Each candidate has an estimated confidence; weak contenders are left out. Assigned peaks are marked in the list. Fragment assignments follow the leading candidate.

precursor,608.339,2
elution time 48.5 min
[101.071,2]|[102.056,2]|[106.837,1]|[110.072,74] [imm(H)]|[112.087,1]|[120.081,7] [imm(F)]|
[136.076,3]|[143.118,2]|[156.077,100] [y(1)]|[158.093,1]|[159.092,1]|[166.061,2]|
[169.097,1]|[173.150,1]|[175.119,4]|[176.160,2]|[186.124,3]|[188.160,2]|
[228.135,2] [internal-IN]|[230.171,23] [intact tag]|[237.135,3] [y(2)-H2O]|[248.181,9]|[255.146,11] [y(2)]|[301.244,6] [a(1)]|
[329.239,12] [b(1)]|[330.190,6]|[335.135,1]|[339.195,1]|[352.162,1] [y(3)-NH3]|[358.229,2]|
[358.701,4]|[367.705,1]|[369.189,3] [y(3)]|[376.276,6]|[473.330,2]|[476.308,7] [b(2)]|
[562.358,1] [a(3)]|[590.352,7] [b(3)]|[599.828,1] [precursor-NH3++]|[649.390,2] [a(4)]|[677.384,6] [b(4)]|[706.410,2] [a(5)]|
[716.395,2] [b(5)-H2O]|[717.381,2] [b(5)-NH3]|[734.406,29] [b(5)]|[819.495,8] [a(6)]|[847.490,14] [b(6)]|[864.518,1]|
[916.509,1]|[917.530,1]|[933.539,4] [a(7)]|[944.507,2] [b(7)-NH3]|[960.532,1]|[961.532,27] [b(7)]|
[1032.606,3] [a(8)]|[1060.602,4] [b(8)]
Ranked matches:
- (tmt)-VFNSGINVH - 99%
PTMs: a TMT 6/10/11-plex tag on the N-terminus
Chemical formula: C52[13C]4H87N14[15N]O15
Bonds covered: 8 of 8
From protein: Protein disulfide-isomerase (pdia2, A0A669BXF7)
Residues: 288-296
Cleavage: one end was not made by the enzyme

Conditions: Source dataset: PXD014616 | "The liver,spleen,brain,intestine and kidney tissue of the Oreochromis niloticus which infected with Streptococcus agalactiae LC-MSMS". Organism(s): Oreochromis niloticus niloticus. Sample conditions: fraction: 5. Proteolysis: trypsin. The instrument in this experiment was Q Exactive; ions were fragmented by HCD.